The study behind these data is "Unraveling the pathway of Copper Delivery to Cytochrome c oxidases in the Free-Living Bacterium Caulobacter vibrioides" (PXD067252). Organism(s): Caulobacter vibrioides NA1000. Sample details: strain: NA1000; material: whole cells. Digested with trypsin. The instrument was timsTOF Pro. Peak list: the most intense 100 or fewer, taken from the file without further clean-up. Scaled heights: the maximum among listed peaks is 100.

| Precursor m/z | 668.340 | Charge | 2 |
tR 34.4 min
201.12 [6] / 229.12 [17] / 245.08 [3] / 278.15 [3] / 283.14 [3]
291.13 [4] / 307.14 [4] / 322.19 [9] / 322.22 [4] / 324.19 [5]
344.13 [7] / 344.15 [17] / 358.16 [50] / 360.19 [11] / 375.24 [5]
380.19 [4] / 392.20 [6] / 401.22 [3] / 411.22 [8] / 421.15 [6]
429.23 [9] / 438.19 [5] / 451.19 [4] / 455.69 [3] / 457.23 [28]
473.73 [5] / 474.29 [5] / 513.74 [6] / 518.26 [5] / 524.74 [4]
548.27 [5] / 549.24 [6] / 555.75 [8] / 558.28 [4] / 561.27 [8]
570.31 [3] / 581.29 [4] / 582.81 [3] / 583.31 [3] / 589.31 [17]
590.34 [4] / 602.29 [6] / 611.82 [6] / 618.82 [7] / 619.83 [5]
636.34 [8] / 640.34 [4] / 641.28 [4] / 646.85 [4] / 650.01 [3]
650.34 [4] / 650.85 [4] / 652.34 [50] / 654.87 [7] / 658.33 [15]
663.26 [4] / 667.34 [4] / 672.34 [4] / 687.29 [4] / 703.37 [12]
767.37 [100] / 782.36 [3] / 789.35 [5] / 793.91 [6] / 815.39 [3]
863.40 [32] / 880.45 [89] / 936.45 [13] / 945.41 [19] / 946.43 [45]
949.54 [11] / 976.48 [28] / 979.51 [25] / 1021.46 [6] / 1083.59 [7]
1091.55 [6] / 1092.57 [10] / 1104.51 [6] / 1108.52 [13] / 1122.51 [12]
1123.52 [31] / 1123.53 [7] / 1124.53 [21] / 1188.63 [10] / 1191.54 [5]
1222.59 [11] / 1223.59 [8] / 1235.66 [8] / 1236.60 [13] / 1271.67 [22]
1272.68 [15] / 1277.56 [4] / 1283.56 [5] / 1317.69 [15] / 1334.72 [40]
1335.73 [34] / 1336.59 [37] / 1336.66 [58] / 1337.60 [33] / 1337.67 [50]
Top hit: LVM[+15.9949]LC[+57.0215]NDVSLR
Estimated confidence: 90%
Chemical formula: C55H98N16O18S2
Calculated mass: 1334.6686 Da
Matched intensity: 11%
Cleavages seen: 6 of 10
From protein: Fumarylacetoacetase superfamily protein (CCNA_02614, A0A0H3CB03)
Position in protein: 163-173
Protein's organism: Caulobacter vibrioides
Measured neutral mass: 1334.665 Da
Residues the ladder does not order: N6-V8, S9-R11
Annotation: 360.19 b3, 375.24 y3, 703.37 y6, 863.40 y7, 976.48 y8, 1123.52 y9, 1124.53 y9+i, 1222.59 y10
Likely also present: IDEVLDGGSLYR, charge 2, m/z 668.84; its peaks: 229.12 b2, 358.16 b3, 457.23 b4, 652.34 y6, 767.37 y7, 880.45 y8, 979.51 y9, 1223.59 y11